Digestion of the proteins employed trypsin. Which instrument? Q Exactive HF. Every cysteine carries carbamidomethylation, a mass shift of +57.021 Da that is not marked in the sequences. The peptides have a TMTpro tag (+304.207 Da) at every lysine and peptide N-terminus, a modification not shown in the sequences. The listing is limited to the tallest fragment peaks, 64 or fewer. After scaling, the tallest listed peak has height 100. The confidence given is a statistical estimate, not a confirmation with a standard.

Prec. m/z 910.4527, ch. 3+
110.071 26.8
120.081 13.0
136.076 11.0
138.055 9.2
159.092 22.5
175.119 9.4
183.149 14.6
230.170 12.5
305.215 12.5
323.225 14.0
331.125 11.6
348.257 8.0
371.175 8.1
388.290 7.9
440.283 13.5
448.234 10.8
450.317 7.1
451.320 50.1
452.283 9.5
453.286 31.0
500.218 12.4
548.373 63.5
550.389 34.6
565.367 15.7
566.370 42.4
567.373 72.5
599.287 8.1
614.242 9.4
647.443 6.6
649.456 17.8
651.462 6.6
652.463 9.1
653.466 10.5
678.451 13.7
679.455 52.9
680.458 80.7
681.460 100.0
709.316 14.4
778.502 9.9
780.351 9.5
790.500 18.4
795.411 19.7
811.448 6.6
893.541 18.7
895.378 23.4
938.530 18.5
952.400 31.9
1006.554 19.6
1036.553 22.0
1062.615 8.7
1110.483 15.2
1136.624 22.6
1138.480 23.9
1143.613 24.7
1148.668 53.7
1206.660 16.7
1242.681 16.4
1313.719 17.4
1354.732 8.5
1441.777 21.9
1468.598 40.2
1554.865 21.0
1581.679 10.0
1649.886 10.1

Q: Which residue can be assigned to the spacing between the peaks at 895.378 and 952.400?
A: gap=57.022; residue=glycine (G); residue mass=57.021

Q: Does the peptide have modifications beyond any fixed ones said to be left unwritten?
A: None to report.

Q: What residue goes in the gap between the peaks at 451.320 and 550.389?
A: The two peaks differ by 99.069; this matches valine (V), residue mass 99.068.

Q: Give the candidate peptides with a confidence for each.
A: {"ECDADGWTNDIPICEVVK": "near certain, 99%"}

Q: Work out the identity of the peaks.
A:
* 451.32 = y1
* 550.39 = y2
* 649.46 = y3
* 778.50 = y4
* 938.53 = y5
* 1148.67 = y7
* 709.32 = b3
* 780.35 = b4
* 895.38 = b5
* 952.40 = b6
* 1138.48 = b7
* 1468.60 = b10
* 1581.68 = b11
* 1110.48 = a7
* 331.13 = int(TND)
* 371.18 = int(PIC)
* 500.22 = int(PICE)
* 599.29 = int(PICEV)
* 159.09 = immonium W
* 305.22 = intact tag